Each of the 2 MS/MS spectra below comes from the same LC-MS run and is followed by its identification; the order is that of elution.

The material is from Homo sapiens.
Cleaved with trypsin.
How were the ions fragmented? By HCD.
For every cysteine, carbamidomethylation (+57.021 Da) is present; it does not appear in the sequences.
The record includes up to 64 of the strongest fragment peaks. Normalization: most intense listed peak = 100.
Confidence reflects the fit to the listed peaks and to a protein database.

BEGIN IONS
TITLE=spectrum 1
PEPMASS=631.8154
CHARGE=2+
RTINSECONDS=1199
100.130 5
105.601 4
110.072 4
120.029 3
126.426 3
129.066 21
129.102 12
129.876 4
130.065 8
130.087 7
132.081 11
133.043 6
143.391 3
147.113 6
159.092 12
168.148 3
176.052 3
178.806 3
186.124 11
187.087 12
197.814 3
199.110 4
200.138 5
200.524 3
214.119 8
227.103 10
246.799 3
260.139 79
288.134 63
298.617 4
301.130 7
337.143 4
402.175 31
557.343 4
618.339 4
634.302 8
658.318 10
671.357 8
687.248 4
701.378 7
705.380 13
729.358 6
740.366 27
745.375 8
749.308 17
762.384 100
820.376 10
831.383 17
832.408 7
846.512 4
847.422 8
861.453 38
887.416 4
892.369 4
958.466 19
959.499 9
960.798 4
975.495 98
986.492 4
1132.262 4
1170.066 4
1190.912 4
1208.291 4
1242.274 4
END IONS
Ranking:
  TWNVGSSNRNK (almost certain)
Molecular formula: C52H83N19O18
Bond coverage: 4 of 10
Protein: Phosphatidylinositol 3-kinase regulatory subunit alpha (PIK3R1, P27986)
Observed mass: 1261.616 Da
Matched peaks: 129.102 = y1-H2O | 130.087 = y1-NH3 | 147.113 = y1 | 159.092 = immonium W | 186.124 = internal-NV-CO | 214.119 = internal-NV | 260.139 = a2 | 288.134 = b2 | 301.130 = internal-WN | 402.175 = b3 | 762.384 = y7 | 861.453 = y8 | 958.466 = y9-NH3 | 975.495 = y9

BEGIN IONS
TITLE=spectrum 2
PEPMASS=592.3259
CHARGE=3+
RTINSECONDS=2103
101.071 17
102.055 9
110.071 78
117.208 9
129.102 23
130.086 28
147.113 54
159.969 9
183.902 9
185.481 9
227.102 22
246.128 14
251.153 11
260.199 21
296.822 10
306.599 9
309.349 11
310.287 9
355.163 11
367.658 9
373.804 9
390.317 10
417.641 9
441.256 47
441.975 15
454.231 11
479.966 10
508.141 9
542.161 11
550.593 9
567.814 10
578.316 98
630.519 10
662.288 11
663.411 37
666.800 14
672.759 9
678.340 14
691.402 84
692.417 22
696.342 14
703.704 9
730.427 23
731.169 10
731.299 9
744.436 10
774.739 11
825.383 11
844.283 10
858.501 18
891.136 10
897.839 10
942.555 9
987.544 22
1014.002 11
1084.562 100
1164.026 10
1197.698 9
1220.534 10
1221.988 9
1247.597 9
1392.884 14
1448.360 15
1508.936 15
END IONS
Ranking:
  RNGLHLPEQVQNEIK (highly likely)
Molecular formula: C76H127N25O24
Bond coverage: 5 of 14
Protein: Neurolysin, mitochondrial (NLN, Q9BYT8)
Observed mass: 1773.956 Da
Matched peaks: 101.071 = immonium Q | 102.055 = immonium E | 110.071 = immonium H | 129.102 = y1-H2O | 130.086 = y1-NH3 | 147.113 = y1 | 227.102 = internal-PE | 260.199 = y2 | 355.163 = internal-PEQ | 441.256 = b4 | 454.231 = internal-PEQV | 578.316 = b5 | 691.402 = b6 | 1084.562 = y9